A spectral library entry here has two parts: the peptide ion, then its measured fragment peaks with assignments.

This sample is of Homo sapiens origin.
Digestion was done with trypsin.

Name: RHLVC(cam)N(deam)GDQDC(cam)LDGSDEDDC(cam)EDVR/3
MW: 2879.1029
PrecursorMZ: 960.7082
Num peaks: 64
175.119 136 y1
204.087 28
245.075 26 internal-DE
246.128 47
251.150 42 internal-HL
274.187 428 y2
276.065 48 internal-C(cam)N(deam)
294.166 92 b2
379.258 29 a3
389.150 46 internal-DC(cam)L
389.217 41 y3
407.252 185 b3
416.141 29 internal-N(deam)GDQ
448.114 30 internal-C(cam)N(deam)GD
477.217 58 b8(2+)
478.326 91 a4
485.730 28
506.319 481 b4
518.257 42 y4
575.346 39
624.266 42
666.351 260 b5
678.289 162 y5
689.813 42
691.197 91
781.378 369 b6
792.831 151 b13(2+)
793.318 346 y6
821.337 27 b14(2+)
838.401 65 b7
908.342 271 y7
953.428 218 b8
1019.388 43
1020.374 27
1037.380 283 y8
1079.354 32
1081.483 191 b9
1152.410 381 y9
1178.463 26
1178.498 94 b10-18
1196.510 729 b10
1213.536 119
1239.441 228 y10
1265.534 288
1265.553 49
1278.440 52
1296.464 660 y11
1298.459 90
1311.532 55
1328.546 266 a11
1338.528 58 b11-18
1356.544 465 b11
1393.484 80 y12-18
1394.462 54 y12-17
1395.502 26
1411.489 999 y12
1441.632 114 a12
1469.628 113 b12
1524.570 108 y13
1525.599 68
1566.660 41
1584.659 88 b13
1684.616 71 y14
2628.988 42
ID confidence: 99%

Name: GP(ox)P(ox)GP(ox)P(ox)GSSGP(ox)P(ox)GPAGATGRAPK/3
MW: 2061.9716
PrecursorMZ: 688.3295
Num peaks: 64
141.102 28 internal-PA-28
143.082 440 a2
143.118 32
147.113 44 y1
169.098 30 internal-PA
171.077 299 b2
175.119 218
187.144 28
215.139 43
217.081 48
244.165 43 y2
245.076 38
246.155 87
251.067 30
274.188 50
284.124 91 b3
303.176 32
341.144 86 b4
375.200 80
379.216 45 y8(2+)
446.224 28
472.247 51
488.282 32
503.257 122
528.324 50 y5
580.817 29
623.837 104
624.348 73
629.375 125 y6
633.329 28 y14(2+)
658.310 80
660.358 279
670.314 114
671.318 156
672.339 75
680.334 62
700.408 79 y7
748.875 28 y17(2+)
757.433 363 y8
798.324 94 b9
806.393 29
828.468 179 y9
837.341 56 b10-18
855.345 193 b10
925.522 250 y10
926.512 43
968.407 28
973.420 76
982.548 99 y11
1095.592 204 y12
1120.448 28 b13-18
1138.464 340 b13
1208.638 233 y13
1208.647 42
1310.620 40
1333.620 341
1348.793 45
1357.688 164
1609.794 122 y18
1722.840 831 y19
1779.863 277 y20
1874.879 97 y21-18
1892.910 999 y21
2005.955 179 y22
ID confidence: 90%

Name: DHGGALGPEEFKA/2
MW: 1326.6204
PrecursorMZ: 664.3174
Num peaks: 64
141.066 186
143.117 560
147.113 765
171.077 263
171.112 166
173.129 532
175.119 999
186.088 223
197.128 176
199.181 208
201.123 605 y2-17
215.140 236
216.098 172
218.150 225 y2
226.082 197
226.121 221
228.135 216
230.077 798
235.109 422
240.133 193
244.093 449
244.130 200
244.165 235
251.068 293
253.094 785 b2
258.145 229
272.169 251
294.182 202
343.160 236
360.199 214
371.232 172
397.217 207
438.175 259 b5
551.264 180 b6
608.285 350 b7
617.339 162
634.294 164
646.310 320
649.337 175
650.332 377
682.866 171
685.438 563
720.362 235 y6
722.857 170
777.386 195 y7
782.926 238
809.386 170
810.360 765
848.346 268
855.540 795
868.433 190
875.951 241
889.432 162
900.451 314
901.476 170
921.391 207
937.425 176
938.417 454
939.474 165
963.408 222 b10
984.605 336
1009.517 207
1075.544 308 y11
1100.498 186
ID confidence: 99%